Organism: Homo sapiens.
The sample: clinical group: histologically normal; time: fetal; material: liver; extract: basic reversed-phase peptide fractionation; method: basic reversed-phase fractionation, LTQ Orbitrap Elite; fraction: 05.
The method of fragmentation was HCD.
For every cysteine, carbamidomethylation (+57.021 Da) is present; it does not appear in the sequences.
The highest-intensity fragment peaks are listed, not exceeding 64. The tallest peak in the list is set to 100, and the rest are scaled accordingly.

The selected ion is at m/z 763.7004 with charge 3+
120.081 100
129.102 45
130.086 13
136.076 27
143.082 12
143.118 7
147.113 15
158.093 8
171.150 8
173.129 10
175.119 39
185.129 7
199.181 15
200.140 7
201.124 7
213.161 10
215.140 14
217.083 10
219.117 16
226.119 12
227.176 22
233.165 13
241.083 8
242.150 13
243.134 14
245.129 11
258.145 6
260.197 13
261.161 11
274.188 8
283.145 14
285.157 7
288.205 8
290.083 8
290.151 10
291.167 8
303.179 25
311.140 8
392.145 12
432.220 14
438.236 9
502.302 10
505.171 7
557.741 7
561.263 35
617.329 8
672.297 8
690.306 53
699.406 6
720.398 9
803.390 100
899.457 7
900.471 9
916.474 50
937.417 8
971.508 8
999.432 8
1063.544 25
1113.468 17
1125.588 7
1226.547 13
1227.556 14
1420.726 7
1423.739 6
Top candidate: AAFYCEKENLFILEEEQR
Probability: 0.99
Molecular formula: C102H153N25O33S
Calculated monoisotopic mass: 2288.0783 Da
Intensity explained: 65%
Bond coverage: 12 of 17
Matched peaks: 803.390 [y6], 120.081 [imm F], 690.306 [y5], 916.474 [y7], 175.119 [y1], 561.263 [y4], 136.076 [imm Y], 1063.544 [y8], 303.179 [y2], 227.176 [internal IL], 1113.468 [b9], 199.181 [internal IL-CO], 283.145 [internal FY-CO], 1227.556 [b10 isotope], 215.140 [internal LE-CO], 243.134 [internal LE], 432.220 [y3], 233.165 [internal LF-CO], 1226.547 [b10], 143.082 [b2], 261.161 [internal LF], 290.151 [b3], 158.093 [y1-NH3], 290.083 [internal CE], 999.432 [b8], 311.140 [internal FY], 672.297 [y5-H2O], 258.145 [internal EK]